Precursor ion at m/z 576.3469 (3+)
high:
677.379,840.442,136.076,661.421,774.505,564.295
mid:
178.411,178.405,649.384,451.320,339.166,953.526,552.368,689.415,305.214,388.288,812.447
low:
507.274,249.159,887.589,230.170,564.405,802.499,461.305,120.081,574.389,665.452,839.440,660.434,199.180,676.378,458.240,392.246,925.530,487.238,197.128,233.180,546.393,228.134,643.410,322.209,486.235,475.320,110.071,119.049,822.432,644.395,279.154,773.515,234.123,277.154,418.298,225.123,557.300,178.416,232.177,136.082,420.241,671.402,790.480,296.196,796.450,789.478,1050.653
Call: (+304.21)-SDGIYIIN(-17.03)LK(+304.21) (75%)
Identified fragments: 451.320 [y1]; 564.405 [y2]; 661.421 [y3]; 774.505 [y4]; 887.589 [y5]; 1050.653 [y6]; 392.246 [b1]; 507.274 [b2]; 564.295 [b3]; 677.379 [b4]; 840.442 [b5]; 953.526 [b6]; 546.393 [y2-H2O]; 643.410 [y3-H2O]; 644.395 [y3-NH3]; 822.432 [b5-H2O]; 649.384 [a4]; 812.447 [a5]; 925.530 [a6]; 249.159 [int IY-CO]; 277.154 [int IY]; 136.076 [immonium Y]; 305.214 [whole tag]

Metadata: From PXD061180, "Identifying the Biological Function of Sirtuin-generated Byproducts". This one is from Homo sapiens. Recorded for this sample: strain: HCT116; material: cell lysate; extract: soluble fraction after 48-58 °C heat gradient; multiplexed treatments: water control, O-acetyl-ADP-ribose, ADP-ribose, nicotinamide, NAD, AMP (1 mM each). Digestion: trypsin. Spectra were recorded on Orbitrap Fusion Lumos using HCD fragmentation.